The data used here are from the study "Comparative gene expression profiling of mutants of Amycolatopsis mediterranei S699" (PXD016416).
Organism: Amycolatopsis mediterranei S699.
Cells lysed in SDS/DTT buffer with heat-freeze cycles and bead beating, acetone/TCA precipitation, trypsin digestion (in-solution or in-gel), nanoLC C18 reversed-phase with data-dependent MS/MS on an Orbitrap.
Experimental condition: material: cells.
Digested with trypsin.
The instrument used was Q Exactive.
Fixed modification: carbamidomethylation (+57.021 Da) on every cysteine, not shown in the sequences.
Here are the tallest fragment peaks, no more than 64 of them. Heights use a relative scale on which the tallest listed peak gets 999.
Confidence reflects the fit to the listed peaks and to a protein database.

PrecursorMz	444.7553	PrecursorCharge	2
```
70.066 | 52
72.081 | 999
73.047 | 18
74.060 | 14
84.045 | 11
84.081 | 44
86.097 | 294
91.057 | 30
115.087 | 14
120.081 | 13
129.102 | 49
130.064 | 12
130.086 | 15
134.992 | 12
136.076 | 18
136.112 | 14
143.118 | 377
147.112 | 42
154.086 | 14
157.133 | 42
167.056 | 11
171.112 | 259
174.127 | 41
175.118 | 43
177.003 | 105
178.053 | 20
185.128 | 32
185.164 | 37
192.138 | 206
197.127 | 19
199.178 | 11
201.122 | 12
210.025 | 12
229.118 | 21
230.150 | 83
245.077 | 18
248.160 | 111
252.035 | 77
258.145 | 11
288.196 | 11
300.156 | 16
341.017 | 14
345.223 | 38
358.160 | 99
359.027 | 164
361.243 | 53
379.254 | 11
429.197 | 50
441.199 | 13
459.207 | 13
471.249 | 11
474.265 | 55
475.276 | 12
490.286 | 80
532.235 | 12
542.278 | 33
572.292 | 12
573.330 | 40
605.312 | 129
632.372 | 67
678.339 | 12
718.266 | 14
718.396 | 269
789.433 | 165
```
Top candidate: VALDEITK - 0.99
Formula: C39H69N9O14
Cleavages seen: 7 of 7
Protein: Glutamate dehydrogenase (RAM_35035, A0A9R0UC81)
Location: 1640-1647
Taxon: Amycolatopsis mediterranei
Measured neutral mass: 887.496 Da
Residues the ladder does not order: none
Explained peaks:
y1 147.11
y2 248.16
y3 361.24
y4 490.29
y5 605.31
y6 718.40
y7 789.43
b2 171.11
y1-H2O 129.10
y1-NH3 130.09
y2-H2O 230.15
a2 143.12
internal AL-CO 157.13
internal AL 185.13
internal LD-CO 201.12
internal LD 229.12
internal DE 245.08
internal ALD 300.16
internal LDE 358.16
internal ALDE 429.20
internal DEIT 459.21
immonium V 72.08
immonium T 74.06
immonium E-H2O 84.05
immonium K-NH3 84.08
immonium L/I 86.10